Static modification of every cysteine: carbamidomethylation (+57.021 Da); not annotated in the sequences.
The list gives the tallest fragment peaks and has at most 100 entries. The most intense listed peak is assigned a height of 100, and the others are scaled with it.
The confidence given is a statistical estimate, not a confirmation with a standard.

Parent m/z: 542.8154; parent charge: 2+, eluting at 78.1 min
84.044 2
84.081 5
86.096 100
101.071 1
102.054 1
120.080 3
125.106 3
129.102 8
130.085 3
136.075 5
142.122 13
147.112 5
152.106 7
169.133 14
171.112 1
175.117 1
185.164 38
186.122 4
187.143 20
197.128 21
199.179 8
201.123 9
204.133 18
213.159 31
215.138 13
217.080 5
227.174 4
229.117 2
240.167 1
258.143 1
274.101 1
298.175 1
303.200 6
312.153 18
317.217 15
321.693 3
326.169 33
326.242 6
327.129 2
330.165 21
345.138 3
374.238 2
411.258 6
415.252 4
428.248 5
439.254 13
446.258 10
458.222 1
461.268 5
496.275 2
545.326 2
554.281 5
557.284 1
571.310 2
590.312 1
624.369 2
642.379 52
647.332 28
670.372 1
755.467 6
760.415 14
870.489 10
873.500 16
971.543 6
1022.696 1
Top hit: LTDIPVEIGK
Certainty: 0.99
Alternatives: none close
Molecular formula: C49H85N11O16 | Monoisotopic mass: 1083.6176 Da | Precursor error: -1.2 ppm | Bond coverage: 9 of 9 | Source protein: SCRIB (MEDL_5101, A0A8S3Q6B9) | Position in protein: 249-258 | Species: Mytilus edulis | Stretches of unproven order: none
Labelled peaks:
84.044 imm(E-H2O)
84.081 imm(K-NH3)
86.096 imm(L/I)
102.054 imm(E)
129.102 y1-H2O
130.085 y1-NH3
147.112 y1
171.112 internal IG
186.122 y2-H2O
187.143 a2
197.128 b2-H2O
201.123 internal DI-CO
204.133 y2
215.138 b2
217.080 internal TD
229.117 internal DI
312.153 b3-H2O
317.217 y3
321.693 y6^2
326.169 internal DIP
330.165 b3
428.248 y4-H2O
439.254 internal IPVE
446.258 y4
496.275 internal PVEIG
545.326 y5
624.369 y6-H2O
642.379 y6
755.467 y7
870.489 y8
971.543 y9
Likely interfering peptide: LVLLGESAVGK (2+, m/z 543.33): b2 213.159, y3 303.200, b3 326.242, y4 374.238, y5 461.268, y6 590.312, y7 647.332, y8 760.415, y9 873.500

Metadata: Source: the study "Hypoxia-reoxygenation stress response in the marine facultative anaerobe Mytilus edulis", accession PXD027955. The sample originates from Mytilus edulis. The protease here was trypsin. The experiment used Q Exactive as its mass spectrometer.